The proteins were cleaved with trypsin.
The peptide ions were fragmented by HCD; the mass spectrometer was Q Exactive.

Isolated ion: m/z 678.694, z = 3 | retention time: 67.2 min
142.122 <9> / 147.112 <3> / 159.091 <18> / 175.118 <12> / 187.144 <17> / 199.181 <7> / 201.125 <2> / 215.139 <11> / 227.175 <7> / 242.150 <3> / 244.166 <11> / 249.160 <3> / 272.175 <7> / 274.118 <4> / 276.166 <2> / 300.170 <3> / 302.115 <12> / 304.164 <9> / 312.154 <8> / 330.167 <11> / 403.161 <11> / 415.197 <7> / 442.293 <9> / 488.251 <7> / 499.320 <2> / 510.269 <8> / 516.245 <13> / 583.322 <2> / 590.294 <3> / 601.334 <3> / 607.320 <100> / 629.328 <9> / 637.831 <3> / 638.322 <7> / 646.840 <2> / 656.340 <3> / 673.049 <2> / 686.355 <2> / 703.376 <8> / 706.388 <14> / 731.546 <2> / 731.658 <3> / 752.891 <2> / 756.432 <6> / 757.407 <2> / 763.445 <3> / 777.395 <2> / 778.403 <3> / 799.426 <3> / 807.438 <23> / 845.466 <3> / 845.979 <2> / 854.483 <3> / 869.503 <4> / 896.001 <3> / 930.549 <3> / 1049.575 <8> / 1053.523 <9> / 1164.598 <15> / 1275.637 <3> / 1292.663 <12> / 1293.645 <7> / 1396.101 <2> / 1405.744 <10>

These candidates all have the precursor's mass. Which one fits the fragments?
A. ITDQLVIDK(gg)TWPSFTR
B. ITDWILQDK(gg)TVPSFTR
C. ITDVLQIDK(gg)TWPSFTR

Select B (ITDWILQDK(gg)TVPSFTR). Matched b and y ion counts: 7 for A, 17 for B and 7 for C.

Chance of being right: 0.99
Peaks accounted for:
imm(W)	159.091
y1	175.118
a2	187.144
IL-CO internal	199.181
TV internal	201.125
b2	215.139
IL internal	227.175
LQ internal	242.150
WI-CO internal	272.175
DW-CO internal	274.118
y2	276.166
WI internal	300.170
DW internal	302.115
y5++	304.164
b3-H2O	312.154
b3	330.167
TDW internal	403.161
DWI internal	415.197
a4	488.251
y4	510.269
b4	516.245
y5-NH3	590.294
a5	601.334
y5	607.320
b5	629.328
y10-H2O++	637.831
y10-NH3++	638.322
y10++	646.840
y11++	703.376
y6	706.388
y7	807.438
y8	1049.575
y9	1164.598
y10-NH3	1275.637
y10	1292.663
y11	1405.744